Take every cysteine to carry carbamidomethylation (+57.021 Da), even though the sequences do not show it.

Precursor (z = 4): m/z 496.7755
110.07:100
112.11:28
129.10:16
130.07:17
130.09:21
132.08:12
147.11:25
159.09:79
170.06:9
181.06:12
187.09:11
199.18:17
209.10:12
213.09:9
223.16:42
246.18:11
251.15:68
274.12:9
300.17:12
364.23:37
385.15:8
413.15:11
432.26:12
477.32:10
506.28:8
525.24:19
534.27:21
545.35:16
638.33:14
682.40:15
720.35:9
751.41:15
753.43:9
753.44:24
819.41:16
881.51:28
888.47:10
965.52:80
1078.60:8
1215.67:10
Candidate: QDWLILHIPDAHLWVK
Conf.: almost certain, 99%
Also possible: nothing close
Mods: none
Calculated mass: 1983.0731 Da
Mass error: -0.1 ppm
Matched intensity: 79%
Cleavages seen: 9 of 15
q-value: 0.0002
Source protein: Small ribosomal subunit protein mS29 (DAP3, P51398)
Residues: 148-163
Organism: Homo sapiens
Neutral mass: 1983.073 Da
Labelled peaks: Imm-H = 110.07, y8+ = 965.52, Imm-W = 159.09, internal LH = 251.15, internal LH-CO = 223.16, internal ILH = 364.23, y1+ = 147.11, y6+ = 753.44, y1-NH3+ = 130.09, internal PDAHL = 534.27, b4-H2O+ = 525.24, y4+ = 545.35, y1-H2O+ = 129.10, y5+ = 682.40, b6-H2O+ = 751.41, b5-H2O+ = 638.33, y3+ = 432.26, internal AH = 209.10, internal WL = 300.17, b3-NH3+ = 413.15, y2+ = 246.18, b7-H2O+ = 888.47, y10+ = 1215.67, internal LILH = 477.32, internal PD = 213.09, internal PDAHLW = 720.35, y9+ = 1078.60

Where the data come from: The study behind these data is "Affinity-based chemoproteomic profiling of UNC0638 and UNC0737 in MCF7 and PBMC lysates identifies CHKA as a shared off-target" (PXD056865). The biological material was derived from Homo sapiens. Enzyme: trypsin. Spectrometer: Q Exactive. The peak lists were processed by MaxQuant, which moves fragments of known charge to their 1+ m/z.